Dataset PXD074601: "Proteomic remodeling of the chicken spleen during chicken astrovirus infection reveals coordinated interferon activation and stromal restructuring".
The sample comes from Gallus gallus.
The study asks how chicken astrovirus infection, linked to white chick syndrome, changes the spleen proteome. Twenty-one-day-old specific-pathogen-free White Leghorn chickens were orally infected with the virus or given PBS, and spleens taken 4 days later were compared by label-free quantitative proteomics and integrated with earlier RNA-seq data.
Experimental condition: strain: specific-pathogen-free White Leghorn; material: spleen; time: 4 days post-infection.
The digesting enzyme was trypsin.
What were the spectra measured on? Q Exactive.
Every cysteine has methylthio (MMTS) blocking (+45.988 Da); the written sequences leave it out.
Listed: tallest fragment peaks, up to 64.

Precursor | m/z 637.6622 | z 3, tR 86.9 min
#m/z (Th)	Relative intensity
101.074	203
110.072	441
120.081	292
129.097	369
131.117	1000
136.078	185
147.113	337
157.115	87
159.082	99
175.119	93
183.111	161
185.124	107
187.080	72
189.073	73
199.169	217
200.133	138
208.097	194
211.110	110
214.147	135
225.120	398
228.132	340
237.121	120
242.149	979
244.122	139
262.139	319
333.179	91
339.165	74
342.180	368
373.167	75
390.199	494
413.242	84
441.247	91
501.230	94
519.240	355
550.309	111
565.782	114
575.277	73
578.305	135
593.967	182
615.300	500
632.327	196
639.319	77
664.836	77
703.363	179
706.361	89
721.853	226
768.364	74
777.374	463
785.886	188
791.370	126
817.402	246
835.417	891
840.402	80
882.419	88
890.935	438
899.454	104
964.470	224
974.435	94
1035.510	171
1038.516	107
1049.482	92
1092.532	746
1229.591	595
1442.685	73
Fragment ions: 110.072 -> Imm-H | 120.081 -> Imm-F | 147.113 -> y(1) | 225.120 -> b(2)-NH3 | 228.132 -> QV internal | 242.149 -> b(2) | 262.139 -> y(2) | 333.179 -> y(3) | 342.180 -> VQN internal | 373.167 -> y(4)-NH3 | 390.199 -> y(4) | 441.247 -> VQNV internal | 501.230 -> y(5)-H2O | 519.240 -> y(5) | 615.300 -> y(12)++ | 632.327 -> y(6) | 664.836 -> y(13)++ | 703.363 -> y(7) | 721.853 -> y(14)++ | 777.374 -> y(15)-NH3++ | 785.886 -> y(15)++ | 817.402 -> y(8) | 835.417 -> y(16)++ | 890.935 -> y(17)-NH3++ | 899.454 -> y(17)++ | 964.470 -> y(9) | 1035.510 -> y(10) | 1092.532 -> y(11) | 1229.591 -> y(12) | 1442.685 -> y(14)
Shortlist:
1. LQVQNVHGAFNALEGADK - secure, 99%
PTMs: none
Monoisotopic mass: 1909.9646 Da
Mass error: +0.1 ppm
Share of listed intensity explained: 66%
Bonds covered: 17 of 17
Protein: Endoplasmic reticulum-Golgi intermediate compartment protein (ERGIC1, A0A8V0Y256)
Position in protein: 153-170
Protein's organism: Gallus gallus
Neutral mass: 1909.965 Da
Order taken from the database: none